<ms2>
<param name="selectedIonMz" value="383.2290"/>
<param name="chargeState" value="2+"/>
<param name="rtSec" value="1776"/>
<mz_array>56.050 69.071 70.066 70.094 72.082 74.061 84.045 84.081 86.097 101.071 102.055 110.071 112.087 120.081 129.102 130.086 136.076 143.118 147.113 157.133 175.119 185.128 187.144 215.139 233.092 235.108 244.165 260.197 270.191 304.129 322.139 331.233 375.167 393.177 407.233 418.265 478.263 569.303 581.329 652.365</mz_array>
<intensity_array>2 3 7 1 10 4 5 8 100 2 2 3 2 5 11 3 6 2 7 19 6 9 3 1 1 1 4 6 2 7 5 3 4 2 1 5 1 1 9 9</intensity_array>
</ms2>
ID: IAYSALK
Confidence in the match: medium, 80%
Alternative assignments: LAYSAIK, very low, 15%
Precursor neutral mass: 764.443 Da
Marked peaks for the first candidate: K-NH3 immonium 84.081, L/I immonium 86.097, y1-H2O 129.102, y1-NH3 130.086, Y immonium 136.076, y1 147.113, a2 157.133, b2 185.128, AY internal 235.108, y2 260.197, AYS-H2O internal 304.129, AYS internal 322.139, y3 331.233, AYSA internal 393.177, y4 418.265, y5 581.329, y6 652.365

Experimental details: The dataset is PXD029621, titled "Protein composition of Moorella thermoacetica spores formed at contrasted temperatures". The sample derives from Moorella thermoacetica ATCC 39073. Sample conditions: strain: ATCC 39073; material: spores; treatment: sporulation at 55 °C; medium: meat liver agar; extract: total spore protein extract. For digestion, trypsin was used. Instrument: Exactive Plus; fragmentation: HCD.